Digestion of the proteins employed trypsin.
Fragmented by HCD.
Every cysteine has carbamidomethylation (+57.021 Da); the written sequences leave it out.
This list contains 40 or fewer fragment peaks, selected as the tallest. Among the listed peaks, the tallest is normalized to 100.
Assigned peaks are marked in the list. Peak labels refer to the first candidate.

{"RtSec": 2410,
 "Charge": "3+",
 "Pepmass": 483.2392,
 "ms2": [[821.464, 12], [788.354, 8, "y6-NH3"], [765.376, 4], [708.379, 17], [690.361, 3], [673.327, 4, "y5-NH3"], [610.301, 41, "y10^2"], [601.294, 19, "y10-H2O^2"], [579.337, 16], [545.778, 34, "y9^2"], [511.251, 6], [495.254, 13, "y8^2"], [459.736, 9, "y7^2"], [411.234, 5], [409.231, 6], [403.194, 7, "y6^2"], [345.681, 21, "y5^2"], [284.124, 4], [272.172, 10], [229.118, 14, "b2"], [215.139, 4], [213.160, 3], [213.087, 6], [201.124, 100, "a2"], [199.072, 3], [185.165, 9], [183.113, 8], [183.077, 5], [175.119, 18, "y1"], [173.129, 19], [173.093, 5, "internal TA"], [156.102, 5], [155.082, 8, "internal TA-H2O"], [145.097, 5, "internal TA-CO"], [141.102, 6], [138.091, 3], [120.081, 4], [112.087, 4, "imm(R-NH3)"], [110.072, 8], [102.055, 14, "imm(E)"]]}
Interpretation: DLETALDEETRR
Probability: 99%
Lower-ranked matches: nothing close
Precursor mass error: +0.5 ppm
Backbone bonds with an ion: 7 of 11
Residues the ladder does not order: D1-L2, E8-R11
Probable second peptide in the scan: QAESLVLEGLHPR, 3+, precursor 483.60. Ions: 272.172 = y2, 409.231 = y3, 579.337 = y5, 708.379 = y6, 821.464 = y7